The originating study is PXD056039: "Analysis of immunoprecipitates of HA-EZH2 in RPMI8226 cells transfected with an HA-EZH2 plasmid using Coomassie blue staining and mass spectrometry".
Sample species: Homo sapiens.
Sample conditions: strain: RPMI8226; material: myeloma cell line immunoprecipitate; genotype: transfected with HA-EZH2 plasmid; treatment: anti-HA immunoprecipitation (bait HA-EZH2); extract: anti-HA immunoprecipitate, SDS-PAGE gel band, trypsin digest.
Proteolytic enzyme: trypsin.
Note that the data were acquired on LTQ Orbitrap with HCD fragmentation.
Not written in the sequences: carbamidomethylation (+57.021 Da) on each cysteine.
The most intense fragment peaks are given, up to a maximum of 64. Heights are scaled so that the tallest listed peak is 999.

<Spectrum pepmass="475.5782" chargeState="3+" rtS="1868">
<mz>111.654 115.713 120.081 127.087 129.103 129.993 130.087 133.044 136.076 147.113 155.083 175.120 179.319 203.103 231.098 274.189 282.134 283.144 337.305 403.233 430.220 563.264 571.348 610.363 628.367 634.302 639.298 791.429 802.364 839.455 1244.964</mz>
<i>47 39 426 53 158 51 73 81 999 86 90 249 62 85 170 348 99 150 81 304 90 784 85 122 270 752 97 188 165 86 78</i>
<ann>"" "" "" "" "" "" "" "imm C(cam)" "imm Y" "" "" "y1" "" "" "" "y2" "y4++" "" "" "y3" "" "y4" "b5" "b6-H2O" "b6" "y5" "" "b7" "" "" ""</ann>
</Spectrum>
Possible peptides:
1. KLLTDGYACEVR: 99%
Molecular formula: C61H101N17O20S
Theoretical neutral mass: 1423.7129 Da
Share of listed intensity explained: 67%
Protein: NF-kappa-B-repressing factor (NKRF, O15226)
Order taken from the database: K1-D5